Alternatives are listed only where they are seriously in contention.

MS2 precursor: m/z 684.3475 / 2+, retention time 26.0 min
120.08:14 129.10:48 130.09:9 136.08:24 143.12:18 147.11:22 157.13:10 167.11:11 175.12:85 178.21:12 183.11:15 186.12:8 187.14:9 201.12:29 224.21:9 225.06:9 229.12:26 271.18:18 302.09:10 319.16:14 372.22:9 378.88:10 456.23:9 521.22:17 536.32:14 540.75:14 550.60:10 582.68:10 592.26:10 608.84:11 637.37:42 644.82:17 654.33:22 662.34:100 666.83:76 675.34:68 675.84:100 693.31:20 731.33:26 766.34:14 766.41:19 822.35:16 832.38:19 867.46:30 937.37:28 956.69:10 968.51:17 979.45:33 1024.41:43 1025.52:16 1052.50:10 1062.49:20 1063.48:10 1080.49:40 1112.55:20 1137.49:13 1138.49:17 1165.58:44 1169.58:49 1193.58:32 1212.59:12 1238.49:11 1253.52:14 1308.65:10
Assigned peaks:
m/z 175.12: y1
m/z 536.32: y4
m/z 637.37: y5
m/z 766.41: y6
m/z 867.46: y7
m/z 968.51: y8
m/z 1025.52: y9
m/z 1112.55: y10
m/z 1169.58: y11
m/z 731.33: b7
m/z 832.38: b8
m/z 979.45: b9
m/z 1080.49: b10
m/z 540.75: b10++
m/z 1193.58: b11
m/z 271.18: y2-NH3
m/z 372.22: y3-NH3
m/z 1062.49: b10-H2O
m/z 1063.48: b10-NH3
m/z 1052.50: a10
m/z 1165.58: a11
m/z 675.34: prec-H2O++
m/z 675.84: prec-NH3++
m/z 120.08: F immonium
Top hit: (+42.01)-RGSGTTETFTIR (0.90)
Modifications: acetylation on the N-terminus
Calculated mass: 1366.6841 Da
Error: -2.7 ppm
Matched intensity: 49%
Bond coverage: 11 of 11
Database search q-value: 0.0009
Order taken from the database: none

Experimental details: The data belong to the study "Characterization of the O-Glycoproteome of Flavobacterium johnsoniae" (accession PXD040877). organism=Flavobacterium johnsoniae UW101. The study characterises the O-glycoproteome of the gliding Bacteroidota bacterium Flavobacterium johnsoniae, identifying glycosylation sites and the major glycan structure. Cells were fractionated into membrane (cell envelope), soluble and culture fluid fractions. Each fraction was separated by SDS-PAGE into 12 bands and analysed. The sample: strain: UW101; extract: SDS-PAGE gel bands, trypsin digest. The protein sample was treated with trypsin for digestion. The instrument used was Orbitrap Fusion Lumos.